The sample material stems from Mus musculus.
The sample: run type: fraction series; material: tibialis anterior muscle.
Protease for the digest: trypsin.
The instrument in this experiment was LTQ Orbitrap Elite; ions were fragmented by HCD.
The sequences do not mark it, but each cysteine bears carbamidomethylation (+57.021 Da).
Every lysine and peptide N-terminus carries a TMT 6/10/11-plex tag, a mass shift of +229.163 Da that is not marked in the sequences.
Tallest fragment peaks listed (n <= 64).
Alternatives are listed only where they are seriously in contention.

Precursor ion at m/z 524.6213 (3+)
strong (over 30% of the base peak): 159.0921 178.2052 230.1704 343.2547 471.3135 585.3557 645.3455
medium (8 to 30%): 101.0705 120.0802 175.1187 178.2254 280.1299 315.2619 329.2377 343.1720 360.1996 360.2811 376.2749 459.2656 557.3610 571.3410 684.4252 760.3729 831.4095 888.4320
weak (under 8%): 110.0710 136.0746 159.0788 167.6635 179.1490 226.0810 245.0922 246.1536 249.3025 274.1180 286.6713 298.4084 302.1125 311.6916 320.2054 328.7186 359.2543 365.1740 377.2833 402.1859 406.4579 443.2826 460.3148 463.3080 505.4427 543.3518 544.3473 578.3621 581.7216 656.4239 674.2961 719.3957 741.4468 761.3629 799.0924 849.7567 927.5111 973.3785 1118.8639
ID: LQNVGADWVNAR - 0.99
Mods: only the fixed ones
Elemental formula: C66[13C]4H111N20[15N]O20
Cleavages seen: 11 of 11
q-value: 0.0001
Taxon: Mus musculus
Neutral mass: 1570.842 Da
Order not fixed by the main ion series: none
Ions assigned:
m/z 175.1187: y(1) +R
m/z 246.1536: y(2) +A
m/z 360.1996: y(3) +N
m/z 459.2656: y(4) +V
m/z 645.3455: y(5) +W
m/z 760.3729: y(6) +D
m/z 831.4095: y(7) +A
m/z 888.4320: y(8) +G
m/z 343.2547: b(1) +L
m/z 471.3135: b(2) +Q
m/z 585.3557: b(3) +N
m/z 684.4252: b(4) +V
m/z 741.4468: b(5) +G
m/z 927.5111: b(7) +AD
m/z 343.1720: y(3)-NH3
m/z 315.2619: a(1)
m/z 557.3610: a(3)
m/z 274.1180: internal-DW-CO
m/z 302.1125: internal-DW
m/z 101.0705: imm(Q)
m/z 159.0921: imm(W)
m/z 230.1704: intact tag